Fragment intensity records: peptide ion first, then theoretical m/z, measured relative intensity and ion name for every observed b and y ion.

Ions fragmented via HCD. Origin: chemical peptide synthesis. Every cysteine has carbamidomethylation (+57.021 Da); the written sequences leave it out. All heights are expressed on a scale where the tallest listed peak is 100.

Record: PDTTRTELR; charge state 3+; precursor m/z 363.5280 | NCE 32
175.12; 39 y1
213.09; 6 b2
288.20; 24 y2
337.70; 3 y5(2+)
388.22; 8 y6(2+)
417.25; 13 y3
438.75; 70 y7(2+)
496.26; 100 y8(2+)
518.29; 22 y4
674.39; 2 y5

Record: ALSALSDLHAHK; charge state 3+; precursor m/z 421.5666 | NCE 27
147.11; 17 y1
185.13; 27 b2
272.16; 11 b3
284.17; 5 y2
303.18; 6 y5(2+)
355.21; 6 y3
404.21; 14 y7(2+)
460.75; 38 y8(2+)
492.27; 9 y4
496.27; 23 y9(2+)
539.79; 100 y10(2+)
596.33; 6 y11(2+)
605.35; 9 y5
720.38; 10 y6
807.41; 47 y7
920.49; 15 y8

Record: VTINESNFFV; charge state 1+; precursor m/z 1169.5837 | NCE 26
201.12; 5 b2
265.15; 3 y2
428.25; 10 b4
557.29; 27 b5
613.30; 3 y5
644.33; 14 b6
742.34; 4 y6
758.37; 25 b7
856.38; 9 y7
905.44; 100 b8
969.47; 9 y8
1052.50; 25 b9

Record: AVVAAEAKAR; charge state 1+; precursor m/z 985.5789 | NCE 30
175.12; 44 y1
246.16; 13 y2
270.18; 20 b3
341.22; 36 b4
412.26; 31 b5
445.29; 100 y4
541.30; 46 b6
612.34; 31 b7
811.47; 77 b9

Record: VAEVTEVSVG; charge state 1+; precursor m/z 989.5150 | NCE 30
171.11; 23 b2
300.16; 100 b3
399.22; 31 b4
500.27; 35 b5
629.31; 85 b6
728.38; 21 b7
815.41; 8 b8

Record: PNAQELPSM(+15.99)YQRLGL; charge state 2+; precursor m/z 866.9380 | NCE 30
212.10; 40 b2
283.14; 33 b3
411.20; 23 b4
458.31; 7 y4
540.24; 34 b5
540.78; 4 y9(2+)
586.37; 6 y5
597.32; 2 y10(2+)
653.33; 26 b6
716.34; 4 b12(2+)
749.43; 8 y6
772.88; 3 b13(2+)
896.47; 3 y7
983.50; 5 y8
1080.55; 100 y9
1193.63; 19 y10
1322.68; 16 y11
1450.74; 7 y12
1521.77; 6 y13
1635.82; 2 y14

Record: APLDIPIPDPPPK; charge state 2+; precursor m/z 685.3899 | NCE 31
169.10; 6 b2
244.17; 5 y2
282.18; 3 b3
341.22; 10 y3
397.21; 28 b4
438.27; 100 y4
510.29; 20 b5
607.34; 1 b6
650.35; 4 y6
720.43; 2 b7
860.49; 19 y8
932.51; 6 b9
973.57; 2 y9
1088.60; 2 y10
1201.68; 1 y11

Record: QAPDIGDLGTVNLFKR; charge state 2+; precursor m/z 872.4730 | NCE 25
175.12; 5 y1
200.10; 7 b2
412.18; 3 b4
450.28; 3 y3
525.27; 5 b5
666.89; 10 y12(2+)
677.41; 3 y5
697.32; 3 b7
772.93; 100 y14(2+)
808.44; 7 y15(2+)
810.40; 3 b8
877.53; 2 y7
934.55; 12 y8
1047.63; 14 y9
1162.66; 3 y10
1219.68; 17 y11
1332.76; 3 y12
1544.84; 5 y14

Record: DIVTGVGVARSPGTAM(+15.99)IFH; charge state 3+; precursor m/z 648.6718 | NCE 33
156.08; 100 y1
229.12; 75 b2
303.15; 41 y2
328.19; 17 b3
416.23; 5 y3
429.23; 6 b4
486.26; 4 b5
528.30; 2 b11(2+)
563.26; 2 y4
585.32; 2 b6
602.30; 6 y11(2+)
634.30; 1 y5
642.35; 2 b7
651.83; 4 y12(2+)
680.35; 24 y13(2+)
729.88; 6 y14(2+)
758.39; 24 y15(2+)
808.91; 28 y16(2+)
858.45; 14 y17(2+)
889.42; 7 y8

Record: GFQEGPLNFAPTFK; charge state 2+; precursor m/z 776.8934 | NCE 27
147.11; 6 y1
205.10; 21 b2
294.18; 7 y2
333.16; 29 b3
395.23; 5 y3
462.20; 14 b4
492.28; 87 y4
517.79; 7 y9(2+)
519.22; 10 b5
546.30; 6 y10(2+)
563.32; 26 y5
674.85; 18 y12(2+)
710.39; 26 y6
729.36; 5 b7
824.43; 30 y7
937.51; 5 y8
990.47; 6 b9
1034.57; 78 y9
1061.51; 9 b10
1091.59; 100 y10
1220.63; 65 y11
1348.69; 6 y12

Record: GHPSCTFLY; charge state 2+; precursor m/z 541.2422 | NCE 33
182.08; 100 y1
195.09; 16 b2
270.11; 2 b5(2+)
292.14; 2 b3
295.17; 35 y2
320.63; 12 b6(2+)
379.17; 6 b4
394.16; 5 b7(2+)
539.20; 13 b5
640.25; 58 b6
787.32; 100 b7
900.40; 31 b8